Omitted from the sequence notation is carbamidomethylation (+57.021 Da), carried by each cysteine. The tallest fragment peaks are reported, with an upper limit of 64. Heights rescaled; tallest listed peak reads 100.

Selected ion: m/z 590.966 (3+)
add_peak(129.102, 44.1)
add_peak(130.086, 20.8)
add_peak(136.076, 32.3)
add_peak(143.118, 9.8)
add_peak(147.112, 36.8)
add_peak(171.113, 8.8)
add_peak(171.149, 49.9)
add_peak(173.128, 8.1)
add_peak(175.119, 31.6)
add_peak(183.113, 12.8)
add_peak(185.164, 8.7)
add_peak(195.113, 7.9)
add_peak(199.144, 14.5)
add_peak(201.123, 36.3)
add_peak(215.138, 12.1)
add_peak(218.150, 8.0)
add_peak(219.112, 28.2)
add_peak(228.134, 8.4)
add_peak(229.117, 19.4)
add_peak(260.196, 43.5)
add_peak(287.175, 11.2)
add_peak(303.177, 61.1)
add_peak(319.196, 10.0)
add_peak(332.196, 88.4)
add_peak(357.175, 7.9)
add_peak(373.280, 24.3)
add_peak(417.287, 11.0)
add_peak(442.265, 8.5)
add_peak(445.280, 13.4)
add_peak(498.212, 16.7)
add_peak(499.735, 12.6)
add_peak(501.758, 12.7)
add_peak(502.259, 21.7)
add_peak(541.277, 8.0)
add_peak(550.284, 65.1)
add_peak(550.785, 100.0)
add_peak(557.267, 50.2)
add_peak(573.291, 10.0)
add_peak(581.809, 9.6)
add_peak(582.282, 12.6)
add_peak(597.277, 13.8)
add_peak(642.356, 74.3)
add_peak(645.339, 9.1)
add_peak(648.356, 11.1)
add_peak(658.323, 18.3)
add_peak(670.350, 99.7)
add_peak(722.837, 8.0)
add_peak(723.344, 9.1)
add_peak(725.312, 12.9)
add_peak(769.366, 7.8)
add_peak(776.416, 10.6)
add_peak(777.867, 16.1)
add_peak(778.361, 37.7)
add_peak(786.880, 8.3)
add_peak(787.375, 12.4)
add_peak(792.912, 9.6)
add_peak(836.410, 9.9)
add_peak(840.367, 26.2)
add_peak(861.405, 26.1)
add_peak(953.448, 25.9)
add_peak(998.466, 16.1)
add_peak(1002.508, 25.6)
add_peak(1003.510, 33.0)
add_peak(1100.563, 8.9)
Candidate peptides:
  VVQEFGLHSENLDQR	firm, 99%
Formula: C76H119N23O26
Theoretical neutral mass: 1769.8697 Da
Explained intensity: 23%
Bond coverage: 9 of 14
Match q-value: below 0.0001
Species: Mus musculus
Order not shown by the fragments: F5-L7, S9-E10, N11-D13
Fragment matches:
a2 171.149
y1 175.119
b2 199.144
y2 303.177
internal VQE 357.175
y8²⁺ 499.735
y5 645.339
y11²⁺ 658.323
y12²⁺ 722.837
y12²⁺ M+1 723.344
y13-H2O²⁺ 777.867
y13-NH3²⁺ 778.361
y13²⁺ 786.880
y13²⁺ M+1 787.375
y14²⁺ 836.410
y7 861.405
y8 998.466
Probable co-eluting peptide: DREVGIPPEQSLETAK, 3+, precursor 590.31. Ions: y1 147.112, y2 218.150, y3 319.196, b5 557.267, y6 648.356, b6 670.350, y7 776.416, y9 1002.508

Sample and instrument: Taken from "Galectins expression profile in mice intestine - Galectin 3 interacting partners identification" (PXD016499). The specimen is from Mus musculus. Sample details: strain: C57BL/6; material: jejunum enterocytes. Protein cleavage by trypsin. The method of fragmentation was HCD.